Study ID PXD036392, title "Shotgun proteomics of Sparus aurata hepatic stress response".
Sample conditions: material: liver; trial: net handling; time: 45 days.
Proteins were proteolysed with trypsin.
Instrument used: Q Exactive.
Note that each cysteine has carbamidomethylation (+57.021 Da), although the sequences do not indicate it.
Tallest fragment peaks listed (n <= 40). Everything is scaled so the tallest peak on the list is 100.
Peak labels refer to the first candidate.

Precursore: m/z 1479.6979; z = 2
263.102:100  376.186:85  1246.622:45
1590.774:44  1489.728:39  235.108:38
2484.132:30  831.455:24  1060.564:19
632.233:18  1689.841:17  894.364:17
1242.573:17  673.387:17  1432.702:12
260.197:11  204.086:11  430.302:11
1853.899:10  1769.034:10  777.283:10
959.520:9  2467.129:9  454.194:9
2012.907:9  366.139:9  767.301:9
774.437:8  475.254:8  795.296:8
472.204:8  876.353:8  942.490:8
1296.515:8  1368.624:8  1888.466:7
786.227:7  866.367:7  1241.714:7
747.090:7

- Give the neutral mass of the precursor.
  Neutral mass = 2 × (m/z − 1.00728) = 2957.381 Da.

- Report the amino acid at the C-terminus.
  Lysine (K)

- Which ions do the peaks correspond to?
  b(2) 263.102, b(3) 376.186, y(13) 1246.622, y(16) 1590.774, y(15) 1489.728, a(2) 235.108, y(24) 2484.132, y(9) 831.455, y(11) 1060.564, internal PSGTEC 632.233, y(17) 1689.841, y(24)++ 1242.573, y(7) 673.387, y(14) 1432.702, y(2) 260.197, y(4) 430.302, y(10) 959.520, y(8) 774.437, b(4) 475.254, internal PSGTE 472.204, y(10)-NH3 942.490, b(12) 1368.624

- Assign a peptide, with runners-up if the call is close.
  DFIVPSGTECYVTGWGETQGTGGEGILK - 99%

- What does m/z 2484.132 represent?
  Ion y(24) is the peak at m/z 2484.132: the last 24 residues (PSGTECYVTGWGETQGTGGEGILK), charge 1+.

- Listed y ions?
  y2, y4, y7, y8, y9, y10, y11, y13, y14, y15, y16, y17 and y24.

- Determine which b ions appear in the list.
  b2, b3, b4 and b12.